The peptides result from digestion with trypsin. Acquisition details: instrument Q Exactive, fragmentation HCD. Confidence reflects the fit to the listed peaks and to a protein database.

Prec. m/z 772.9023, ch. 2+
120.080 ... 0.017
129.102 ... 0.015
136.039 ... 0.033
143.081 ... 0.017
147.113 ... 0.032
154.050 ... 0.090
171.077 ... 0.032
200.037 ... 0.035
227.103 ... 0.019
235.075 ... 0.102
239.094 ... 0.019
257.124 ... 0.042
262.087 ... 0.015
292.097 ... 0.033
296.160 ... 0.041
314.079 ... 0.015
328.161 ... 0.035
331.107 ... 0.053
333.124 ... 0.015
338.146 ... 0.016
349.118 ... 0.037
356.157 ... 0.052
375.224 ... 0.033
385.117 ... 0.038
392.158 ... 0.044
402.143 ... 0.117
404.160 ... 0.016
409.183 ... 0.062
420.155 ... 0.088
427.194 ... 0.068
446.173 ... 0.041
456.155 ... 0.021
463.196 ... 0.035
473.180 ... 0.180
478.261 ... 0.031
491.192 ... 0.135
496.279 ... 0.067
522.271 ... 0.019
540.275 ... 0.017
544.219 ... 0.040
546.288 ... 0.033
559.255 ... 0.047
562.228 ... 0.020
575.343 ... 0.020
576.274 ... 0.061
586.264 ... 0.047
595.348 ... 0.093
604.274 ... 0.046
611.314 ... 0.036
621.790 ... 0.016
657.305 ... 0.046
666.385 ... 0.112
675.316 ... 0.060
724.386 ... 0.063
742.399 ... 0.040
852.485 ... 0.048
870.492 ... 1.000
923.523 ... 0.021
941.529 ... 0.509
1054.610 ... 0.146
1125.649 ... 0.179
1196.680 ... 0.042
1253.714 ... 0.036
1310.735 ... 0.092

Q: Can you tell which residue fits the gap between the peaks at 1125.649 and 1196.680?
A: Difference 71.031, in line with alanine (A) (residue mass 71.037).

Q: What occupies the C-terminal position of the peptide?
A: The residue is lysine (K).

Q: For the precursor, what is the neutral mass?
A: 1543.790 Da [(m/z − 1.00728) × 2].

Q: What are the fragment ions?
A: 147.113 y1 +K, 375.224 y3 +VE, 575.343 y5 +SL, 870.492 y8 +PPT, 941.529 y9 +A, 1054.610 y10 +I, 1125.649 y11 +A, 1196.680 y12 +A, 1253.714 y13 +G, 1310.735 y14 +G, 235.075 b2 +SM(+15.99), 292.097 b3 +G, 349.118 b4 +G, 420.155 b5 +A, 491.192 b6 +A, 604.274 b7 +I, 675.316 b8 +A, 129.102 y1-H2O, 852.485 y8-H2O, 923.523 y9-H2O, 171.077 b2-CH4SO, 331.107 b4-H2O, 356.157 b5-CH4SO, 402.143 b5-H2O, 427.194 b6-CH4SO, 473.180 b6-H2O, 540.275 b7-CH4SO, 586.264 b7-H2O, 611.314 b8-CH4SO, 657.305 b8-H2O, 392.158 a5, 463.196 a6, 143.081 internal AA, 257.124 internal GGAA, 262.087 internal M(+15.99)GG, 296.160 internal PPT, 333.124 internal M(+15.99)GGA, 496.279 internal PPTSL, 595.348 internal PPTSLV

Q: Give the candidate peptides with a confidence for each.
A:
  SM(+15.99)GGAAIAPPTSLVEK [very high, 99%]